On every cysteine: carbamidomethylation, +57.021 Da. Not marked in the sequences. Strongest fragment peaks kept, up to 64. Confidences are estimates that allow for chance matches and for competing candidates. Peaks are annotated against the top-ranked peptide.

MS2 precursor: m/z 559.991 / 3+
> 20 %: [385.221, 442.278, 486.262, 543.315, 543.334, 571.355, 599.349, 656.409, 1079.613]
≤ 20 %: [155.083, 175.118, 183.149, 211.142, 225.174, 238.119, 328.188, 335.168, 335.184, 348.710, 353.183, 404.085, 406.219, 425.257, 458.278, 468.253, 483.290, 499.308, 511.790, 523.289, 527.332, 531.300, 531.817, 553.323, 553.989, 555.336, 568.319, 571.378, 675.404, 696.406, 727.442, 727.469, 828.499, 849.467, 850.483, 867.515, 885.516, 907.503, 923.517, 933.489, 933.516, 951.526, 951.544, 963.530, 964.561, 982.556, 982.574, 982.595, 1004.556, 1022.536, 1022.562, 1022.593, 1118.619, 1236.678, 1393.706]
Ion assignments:
175.118,y1
442.278,y4
543.334,y5
656.409,y6
727.442,y7
828.499,y8
885.516,y9
982.574,y10
1079.613,y11
385.221,b3
486.262,b4
599.349,b5
696.406,b6
348.710,b6²⁺
850.483,b8
951.526,b9
1022.562,b10
511.790,b10²⁺
568.319,b11²⁺
1236.678,b12
328.188,y3-NH3
425.257,y4-NH3
867.515,y9-H2O
964.561,y10-H2O
483.290,y10-NH3²⁺
531.300,y11-H2O²⁺
531.817,y11-NH3²⁺
468.253,b4-H2O
933.516,b9-H2O
1004.556,b10-H2O
1118.619,b11-NH3
458.278,a4
571.355,a5
553.989,parent-H2O³⁺
155.083,internal PG
183.149,internal LP-CO
211.142,internal LP
353.183,internal PPGT
Top hit: RLDTLPPGTALTPLGR
Match probability: 0.99
Next best: nothing close
PTMs: none | Chemical formula: C74H128N22O22 | Theoretical neutral mass: 1676.9574 Da | Share of listed intensity explained: 77% | Backbone bonds with an ion: 11 of 15 | Neutral mass: 1676.951 Da | Residues the ladder does not order: R1-D3, P13-G15

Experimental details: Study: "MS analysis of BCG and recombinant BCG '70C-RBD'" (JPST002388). Conditions of this sample: organism: Mycobacterium bovis BCG; medium: Sauton medium; extract: SDS-PAGE gel band, in-gel trypsin digest. Peptides were produced with trypsin as the protease. These spectra were measured on TripleTOF 5600.